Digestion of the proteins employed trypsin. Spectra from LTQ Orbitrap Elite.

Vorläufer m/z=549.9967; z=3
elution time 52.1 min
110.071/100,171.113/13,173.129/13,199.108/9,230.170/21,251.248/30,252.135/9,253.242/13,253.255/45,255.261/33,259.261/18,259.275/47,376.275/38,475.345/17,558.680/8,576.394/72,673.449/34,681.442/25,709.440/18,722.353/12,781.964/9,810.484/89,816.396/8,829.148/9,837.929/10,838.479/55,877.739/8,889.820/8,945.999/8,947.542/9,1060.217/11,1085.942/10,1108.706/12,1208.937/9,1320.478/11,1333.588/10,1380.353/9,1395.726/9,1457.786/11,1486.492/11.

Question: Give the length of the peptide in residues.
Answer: 13 residues.

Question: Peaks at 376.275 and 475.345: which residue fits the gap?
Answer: They sit 99.070 apart, and that matches valine (V) (residue mass 99.068).

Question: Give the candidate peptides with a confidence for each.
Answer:
- LARPGTIEHPTVK[TMT6plex] (confident)

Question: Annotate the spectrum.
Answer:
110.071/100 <immonium H>,171.113/13 <n/a>,173.129/13 <n/a>,199.108/9 <n/a>,230.170/21 <cleaved tag>,251.248/30 <n/a>,252.135/9 <n/a>,253.242/13 <n/a>,253.255/45 <n/a>,255.261/33 <n/a>,259.261/18 <n/a>,259.275/47 <n/a>,376.275/38 <y(1)>,475.345/17 <y(2)>,558.680/8 <n/a>,576.394/72 <y(3)>,673.449/34 <y(4)>,681.442/25 <a(7)>,709.440/18 <b(7)>,722.353/12 <n/a>,781.964/9 <n/a>,810.484/89 <a(8)>,816.396/8 <n/a>,829.148/9 <n/a>,837.929/10 <n/a>,838.479/55 <b(8)>,877.739/8 <n/a>,889.820/8 <n/a>,945.999/8 <n/a>,947.542/9 <n/a>,1060.217/11 <n/a>,1085.942/10 <n/a>,1108.706/12 <n/a>,1208.937/9 <n/a>,1320.478/11 <n/a>,1333.588/10 <n/a>,1380.353/9 <n/a>,1395.726/9 <n/a>,1457.786/11 <n/a>,1486.492/11 <n/a>.

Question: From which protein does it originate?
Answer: Neurotransmitter-gated ion-channel ligand-binding domain-containing protein (MGAL_10B076821, A0A8B6HLU2), residues 39 to 51; number of other genes with the same peptide: 1.

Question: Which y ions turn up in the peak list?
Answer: y1, y2, y3 and y4.

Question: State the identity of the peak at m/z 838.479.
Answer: mz=838.479; ion=b(8); description=the first 8 residues (LARPGTIE), charge 1+